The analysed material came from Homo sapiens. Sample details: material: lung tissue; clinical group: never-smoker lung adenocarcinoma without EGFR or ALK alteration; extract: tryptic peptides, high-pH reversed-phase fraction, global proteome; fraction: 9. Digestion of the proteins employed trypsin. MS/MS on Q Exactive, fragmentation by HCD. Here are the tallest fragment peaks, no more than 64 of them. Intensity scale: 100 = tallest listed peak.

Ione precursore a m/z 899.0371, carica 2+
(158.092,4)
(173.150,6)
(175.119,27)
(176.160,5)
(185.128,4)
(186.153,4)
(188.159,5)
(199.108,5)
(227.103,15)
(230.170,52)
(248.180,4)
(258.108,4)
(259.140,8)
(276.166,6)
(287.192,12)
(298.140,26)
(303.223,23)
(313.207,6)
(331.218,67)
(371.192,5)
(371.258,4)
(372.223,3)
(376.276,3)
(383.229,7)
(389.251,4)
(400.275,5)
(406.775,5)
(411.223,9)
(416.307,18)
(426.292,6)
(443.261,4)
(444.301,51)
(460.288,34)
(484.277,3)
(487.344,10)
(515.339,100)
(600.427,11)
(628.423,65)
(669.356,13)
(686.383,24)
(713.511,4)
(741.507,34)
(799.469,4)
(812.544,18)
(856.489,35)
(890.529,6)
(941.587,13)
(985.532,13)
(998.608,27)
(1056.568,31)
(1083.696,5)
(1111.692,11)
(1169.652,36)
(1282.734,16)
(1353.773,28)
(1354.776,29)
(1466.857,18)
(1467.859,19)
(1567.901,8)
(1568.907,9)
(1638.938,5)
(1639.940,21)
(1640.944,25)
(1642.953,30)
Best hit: [TMT6plex]-TIAIIAEGIPEALTR (prob. 0.99)
Mods: a TMT 6/10/11-plex tag on the N-terminus; Molecular formula: C78[13C]4H142N19[15N]O24; Theoretical neutral mass: 1796.0610 Da; Precursor error: -0.8 ppm; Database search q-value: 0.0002; Source protein: ATP-citrate synthase (ACLY, P53396); Protein's organism: Homo sapiens; Precursor neutral mass: 1796.060 Da; Order not fixed by the main ion series: P10-E11
Matched peaks: 175.119 (y1+) | 276.166 (y2+) | 389.251 (y3+) | 460.288 (y4+) | 686.383 (y6+) | 799.469 (y7+) | 856.489 (y8+) | 985.532 (y9+) | 1056.568 (y10+) | 1169.652 (y11+) | 1282.734 (y12+) | 1353.773 (y13+) | 1466.857 (y14+) | 331.218 (b1+) | 444.301 (b2+) | 515.339 (b3+) | 628.423 (b4+) | 741.507 (b5+) | 812.544 (b6+) | 941.587 (b7+) | 998.608 (b8+) | 1111.692 (b9+) | 158.092 (y1-NH3+) | 259.140 (y2-NH3+) | 372.223 (y3-NH3+) | 443.261 (y4-NH3+) | 669.356 (y6-NH3+) | 426.292 (b2-H2O+) | 303.223 (a1+) | 416.307 (a2+) | 487.344 (a3+) | 600.427 (a4+) | 713.511 (a5+) | 1083.696 (a9+) | 890.529 (prec-NH3++) | 185.128 (internal-IA) | 199.108 (internal-PE-CO) | 227.103 (internal-PE) | 258.108 (internal-AEG) | 298.140 (internal-PEA) | 371.192 (internal-IAEG) | 411.223 (internal-IPEA) | 230.170 (cleaved tag) | 1354.776 (y13+ iso1) | 1467.859 (y14+ iso1)